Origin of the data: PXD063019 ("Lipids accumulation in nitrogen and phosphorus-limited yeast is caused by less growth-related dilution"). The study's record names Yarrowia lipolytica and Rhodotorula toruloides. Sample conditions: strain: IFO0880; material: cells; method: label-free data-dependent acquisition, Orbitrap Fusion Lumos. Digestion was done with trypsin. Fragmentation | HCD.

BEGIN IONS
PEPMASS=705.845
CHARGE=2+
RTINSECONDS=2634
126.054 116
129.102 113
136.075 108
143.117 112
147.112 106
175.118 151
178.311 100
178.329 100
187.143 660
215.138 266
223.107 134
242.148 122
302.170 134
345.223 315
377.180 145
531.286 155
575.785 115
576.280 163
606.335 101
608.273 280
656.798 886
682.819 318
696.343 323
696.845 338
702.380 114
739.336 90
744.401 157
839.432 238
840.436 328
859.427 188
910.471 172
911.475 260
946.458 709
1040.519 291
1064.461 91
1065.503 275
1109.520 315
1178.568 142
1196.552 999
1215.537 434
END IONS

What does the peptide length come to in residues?
The peptide has 12 residues.

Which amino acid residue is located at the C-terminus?
Arginine (R)

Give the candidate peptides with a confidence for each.
TLSYSDNVDLQR, probability 99%

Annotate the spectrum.
1196.552 = y10 | 946.458 = y8 | 187.143 = a2 | 696.845 = p-H2O++ | 1109.520 = y9 | 215.138 = b2 | 859.427 = y7 | 744.401 = y6 | 531.286 = y4 | 175.118 = y1 | 302.170 = b3 | 242.148 = internal LQ | 136.075 = Y immonium

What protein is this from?
Vacuolar protein 8 (RHTO0S_33e00584g, A0A061BIJ2, Rhodotorula toruloides), residues 55 to 66; number of other genes with the same peptide: 2.

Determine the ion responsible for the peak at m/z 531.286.
The peak at m/z 531.286 comes from y4, that is, the last 4 residues (DLQR), charge 1+.